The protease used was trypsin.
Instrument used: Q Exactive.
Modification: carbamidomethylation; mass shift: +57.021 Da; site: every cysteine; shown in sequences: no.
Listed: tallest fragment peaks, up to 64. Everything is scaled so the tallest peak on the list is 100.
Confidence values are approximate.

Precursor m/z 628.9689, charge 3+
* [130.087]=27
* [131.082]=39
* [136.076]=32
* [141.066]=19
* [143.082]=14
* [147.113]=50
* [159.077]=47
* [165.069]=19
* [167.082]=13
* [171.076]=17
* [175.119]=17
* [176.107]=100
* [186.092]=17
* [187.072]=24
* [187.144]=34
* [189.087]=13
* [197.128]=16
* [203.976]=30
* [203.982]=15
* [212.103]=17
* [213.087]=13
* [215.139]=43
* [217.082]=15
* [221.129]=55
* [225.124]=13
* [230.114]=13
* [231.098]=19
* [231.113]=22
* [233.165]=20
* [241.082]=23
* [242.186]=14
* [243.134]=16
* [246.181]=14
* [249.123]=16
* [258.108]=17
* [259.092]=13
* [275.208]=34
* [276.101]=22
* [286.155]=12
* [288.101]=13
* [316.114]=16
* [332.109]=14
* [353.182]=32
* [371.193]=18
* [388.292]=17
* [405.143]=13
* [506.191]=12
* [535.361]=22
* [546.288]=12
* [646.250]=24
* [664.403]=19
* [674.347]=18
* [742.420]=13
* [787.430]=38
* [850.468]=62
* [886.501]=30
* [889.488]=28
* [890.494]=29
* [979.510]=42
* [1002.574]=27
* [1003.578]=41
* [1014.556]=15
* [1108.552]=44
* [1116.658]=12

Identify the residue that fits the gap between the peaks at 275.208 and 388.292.
The gap comes to 113.084. The residue that fits is leucine or isoleucine (L/I), residue mass 113.084.

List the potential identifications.
GTM(ox)QETIEEGEEFLKK [0.99]

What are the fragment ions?
y7 850.468; y1 147.113; b2 159.077; y9 1108.552; y8 979.510; a2 131.082; y2 275.208; y1-NH3 130.087; b6-H2O 646.250; y4 535.361; y5 664.403; b2-H2O 141.066; y3 388.292; int. EEG 316.114; b3-H2O 288.101; int. M(ox)QE 405.143; int. TM(ox)QE 506.191